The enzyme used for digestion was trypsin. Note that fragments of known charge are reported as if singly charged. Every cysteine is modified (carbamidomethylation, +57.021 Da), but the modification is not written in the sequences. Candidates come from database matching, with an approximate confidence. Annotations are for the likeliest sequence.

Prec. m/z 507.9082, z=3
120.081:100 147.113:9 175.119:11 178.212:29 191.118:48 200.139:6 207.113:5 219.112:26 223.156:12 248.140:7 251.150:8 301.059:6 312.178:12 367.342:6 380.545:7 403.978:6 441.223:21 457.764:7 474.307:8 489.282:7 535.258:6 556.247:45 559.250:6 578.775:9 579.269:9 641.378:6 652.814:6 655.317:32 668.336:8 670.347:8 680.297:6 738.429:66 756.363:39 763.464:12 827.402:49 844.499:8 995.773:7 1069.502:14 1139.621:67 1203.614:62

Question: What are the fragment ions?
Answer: 120.081 [F immonium], 175.119 [y1], 191.118 [a2], 219.112 [b2], 312.178 [y2], 441.223 [y3], 535.258 [y10++], 556.247 [y4], 578.775 [y11++], 655.317 [y5], 756.363 [y6], 827.402 [y7], 1069.502 [y10]

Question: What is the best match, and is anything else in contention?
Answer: FAFSGGQATVDEHR
Reliability: high
Close rivals: none